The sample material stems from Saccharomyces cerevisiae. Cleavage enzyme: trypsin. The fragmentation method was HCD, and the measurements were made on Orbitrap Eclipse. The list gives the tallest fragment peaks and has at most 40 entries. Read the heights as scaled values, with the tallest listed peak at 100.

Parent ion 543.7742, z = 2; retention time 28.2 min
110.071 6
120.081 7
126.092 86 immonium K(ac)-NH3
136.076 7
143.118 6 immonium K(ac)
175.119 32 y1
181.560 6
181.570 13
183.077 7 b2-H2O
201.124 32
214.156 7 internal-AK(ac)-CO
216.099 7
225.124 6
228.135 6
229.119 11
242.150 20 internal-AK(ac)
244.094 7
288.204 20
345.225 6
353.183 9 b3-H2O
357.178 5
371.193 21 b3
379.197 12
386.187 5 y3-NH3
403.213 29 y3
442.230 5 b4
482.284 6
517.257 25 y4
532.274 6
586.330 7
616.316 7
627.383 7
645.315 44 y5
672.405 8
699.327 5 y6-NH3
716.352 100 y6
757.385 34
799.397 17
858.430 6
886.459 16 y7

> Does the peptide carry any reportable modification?
Yes, it carries acetylation on the N-terminus and acetylation on K3.

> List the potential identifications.
(ac)-SAK(ac)AQNPMR
Certainty: 0.99

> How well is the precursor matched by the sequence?
Against the calculated m/z of 543.7717, the error is +4.7 ppm.

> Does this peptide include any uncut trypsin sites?
No missed cleavages.

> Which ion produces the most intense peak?
Peak m/z 716.352 -> y6: the last 6 residues (AQNPMR), charge 1+.

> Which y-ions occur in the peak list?
y1, y3, y4, y5, y6 and y7.